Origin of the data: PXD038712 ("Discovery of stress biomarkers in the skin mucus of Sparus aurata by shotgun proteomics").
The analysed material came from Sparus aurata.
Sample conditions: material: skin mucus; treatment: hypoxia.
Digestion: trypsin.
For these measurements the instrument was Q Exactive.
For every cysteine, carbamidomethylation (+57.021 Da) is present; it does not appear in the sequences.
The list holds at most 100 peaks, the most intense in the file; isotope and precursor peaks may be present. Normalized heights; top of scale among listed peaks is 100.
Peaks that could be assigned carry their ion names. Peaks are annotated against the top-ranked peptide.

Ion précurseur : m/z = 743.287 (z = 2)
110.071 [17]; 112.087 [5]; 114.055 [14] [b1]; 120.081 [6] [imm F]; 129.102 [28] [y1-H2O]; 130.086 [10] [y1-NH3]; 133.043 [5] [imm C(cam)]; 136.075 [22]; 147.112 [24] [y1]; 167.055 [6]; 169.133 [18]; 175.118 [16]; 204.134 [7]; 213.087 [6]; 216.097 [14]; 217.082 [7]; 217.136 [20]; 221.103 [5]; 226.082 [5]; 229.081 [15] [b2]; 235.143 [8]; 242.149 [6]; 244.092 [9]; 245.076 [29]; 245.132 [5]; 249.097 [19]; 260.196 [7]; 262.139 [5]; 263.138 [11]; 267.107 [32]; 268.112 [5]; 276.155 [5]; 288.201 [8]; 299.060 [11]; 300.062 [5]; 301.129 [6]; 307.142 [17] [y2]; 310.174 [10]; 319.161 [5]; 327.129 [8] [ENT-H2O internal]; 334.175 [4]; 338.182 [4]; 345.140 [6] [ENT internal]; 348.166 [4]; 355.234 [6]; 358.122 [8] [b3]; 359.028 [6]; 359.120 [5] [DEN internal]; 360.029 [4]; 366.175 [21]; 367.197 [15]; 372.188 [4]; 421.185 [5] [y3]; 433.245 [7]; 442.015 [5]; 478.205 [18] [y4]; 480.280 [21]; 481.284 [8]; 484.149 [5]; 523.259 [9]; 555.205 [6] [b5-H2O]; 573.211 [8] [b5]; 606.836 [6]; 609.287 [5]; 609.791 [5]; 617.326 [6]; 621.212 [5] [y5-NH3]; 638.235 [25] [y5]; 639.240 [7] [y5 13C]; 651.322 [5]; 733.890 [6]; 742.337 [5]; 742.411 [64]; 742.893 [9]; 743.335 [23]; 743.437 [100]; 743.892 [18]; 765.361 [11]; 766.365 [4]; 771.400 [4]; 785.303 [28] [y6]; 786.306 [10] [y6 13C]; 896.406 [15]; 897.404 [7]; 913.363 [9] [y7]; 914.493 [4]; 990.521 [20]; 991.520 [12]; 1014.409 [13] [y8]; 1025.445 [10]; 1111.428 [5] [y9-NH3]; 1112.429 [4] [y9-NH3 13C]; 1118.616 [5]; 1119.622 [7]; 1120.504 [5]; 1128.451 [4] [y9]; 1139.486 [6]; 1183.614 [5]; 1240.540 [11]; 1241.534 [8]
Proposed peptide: [Acetyl]-ADENTQFCGNCK (confidence 0.99)
Mods: acetylation on the N-terminus; Calculated mass: 1484.5660 Da; Explained intensity: 26%; Bonds covered: 11 of 11; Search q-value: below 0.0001; From protein: TRAF-type zinc finger domain-containing protein 1 (trafd1, A0A671UX26); Stretches of unproven order: none